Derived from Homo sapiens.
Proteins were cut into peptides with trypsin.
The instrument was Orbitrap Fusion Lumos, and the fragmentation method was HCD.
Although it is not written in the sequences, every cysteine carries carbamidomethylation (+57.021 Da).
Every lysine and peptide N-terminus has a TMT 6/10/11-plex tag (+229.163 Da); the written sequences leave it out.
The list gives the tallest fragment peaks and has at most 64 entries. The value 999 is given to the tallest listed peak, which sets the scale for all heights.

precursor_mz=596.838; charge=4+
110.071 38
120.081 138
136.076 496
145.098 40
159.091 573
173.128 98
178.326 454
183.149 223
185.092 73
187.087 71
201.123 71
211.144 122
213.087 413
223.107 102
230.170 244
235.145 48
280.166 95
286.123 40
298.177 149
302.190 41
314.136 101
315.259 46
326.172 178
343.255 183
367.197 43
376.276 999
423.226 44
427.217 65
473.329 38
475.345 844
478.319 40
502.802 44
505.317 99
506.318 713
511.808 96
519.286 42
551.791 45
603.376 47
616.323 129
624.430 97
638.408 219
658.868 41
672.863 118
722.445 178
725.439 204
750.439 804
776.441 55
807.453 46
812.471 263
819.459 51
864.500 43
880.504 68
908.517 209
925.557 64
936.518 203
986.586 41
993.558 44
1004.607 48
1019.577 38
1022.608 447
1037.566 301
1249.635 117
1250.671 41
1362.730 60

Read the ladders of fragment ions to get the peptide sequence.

A neutral mass of 2383.323 Da follows from the precursor at m/z 596.838 with charge 4+.

y ladder, read from the C-terminal end, beginning with water plus a proton (19.018):
y1 376.276: +357.258 = K(+229.16)
y2 475.345: +99.069 = V
y3 638.408: +163.063 = Y
y4 725.439: +87.031 = S
y5 812.471: +87.032 = S
y6 925.557: +113.086 = L/I
y7 1022.608: +97.051 = P
The gap from the last y ion to the whole peptide (MH+) is 1361.72, which corresponds to a gap that this step does not resolve

The b ladder begins at 1.007 (a proton) and is read from the N-terminus:
b1 343.255: +342.248 = L/I with the terminal +229.16
b2 506.318: +163.063 = Y
b3 603.376: +97.058 = P
b4 750.439: +147.063 = F
b5 936.518: +186.079 = W
b6 1037.566: +101.048 = T
b8 1249.635: +212.069 = a gap (could be D + P, in either order)
b9 1362.730: +113.095 = L/I

Together the steps give LYPFWT(212.069 Da)LPLSSYVK, with each open stretch written as its mass. Read L as L or I.

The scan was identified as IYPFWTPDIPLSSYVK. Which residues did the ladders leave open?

212.069 Da is PD, whose residues add up to 212.080.
Calculated mass 2383.323 Da; observed 2383.323 Da.

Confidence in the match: almost certain, 99%
Peaks accounted for: 120.08 = F immonium, 136.08 = Y immonium, 159.09 = W immonium, 173.13 = int. LS-CO, 183.15 = int. IP-CO, 185.09 = int. PD-CO, 201.12 = int. LS, 211.14 = int. IP, 213.09 = int. PD, 230.17 = intact tag, 280.17 = int. PLS-H2O, 298.18 = int. PLS, 314.14 = int. TPD, 315.26 = a1, 326.17 = int. PDI, 343.26 = b1, 376.28 = y1, 423.23 = int. PDIP, 427.22 = int. TPDI, 475.35 = y2, 478.32 = a2, 502.80 = y7-H2O++, 506.32 = b2, 511.81 = y7++, 603.38 = b3, 638.41 = y3, 722.45 = a4, 725.44 = y4, 750.44 = b4, 812.47 = y5, 925.56 = y6, 936.52 = b5, 1004.61 = y7-H2O, 1022.61 = y7, 1037.57 = b6, 1249.64 = b8, 1362.73 = b9